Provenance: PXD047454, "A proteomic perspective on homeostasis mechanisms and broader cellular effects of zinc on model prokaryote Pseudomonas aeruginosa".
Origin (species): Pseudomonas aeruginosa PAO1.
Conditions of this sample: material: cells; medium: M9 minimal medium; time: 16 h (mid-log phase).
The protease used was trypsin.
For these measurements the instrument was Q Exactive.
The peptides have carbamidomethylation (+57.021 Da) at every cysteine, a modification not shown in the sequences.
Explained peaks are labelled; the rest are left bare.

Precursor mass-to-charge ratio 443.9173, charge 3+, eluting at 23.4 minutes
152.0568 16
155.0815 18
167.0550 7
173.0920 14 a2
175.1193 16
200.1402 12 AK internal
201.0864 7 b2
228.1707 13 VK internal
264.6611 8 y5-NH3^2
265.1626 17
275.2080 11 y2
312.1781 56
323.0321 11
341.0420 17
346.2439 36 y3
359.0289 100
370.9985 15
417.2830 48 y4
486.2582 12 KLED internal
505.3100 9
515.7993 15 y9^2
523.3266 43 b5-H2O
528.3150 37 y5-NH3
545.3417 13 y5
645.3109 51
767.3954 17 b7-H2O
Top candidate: EAVKLEDQAAKK
Certainty: high, 99%
Could also be: none close
Modified residues: none
Calculated monoisotopic mass: 1328.7300 Da
Bond coverage: 6 of 11
Source protein: Periplasmic tail-specific protease (prc, Q9HYY3)
Taxon: Pseudomonas aeruginosa
Observed mass: 1328.730 Da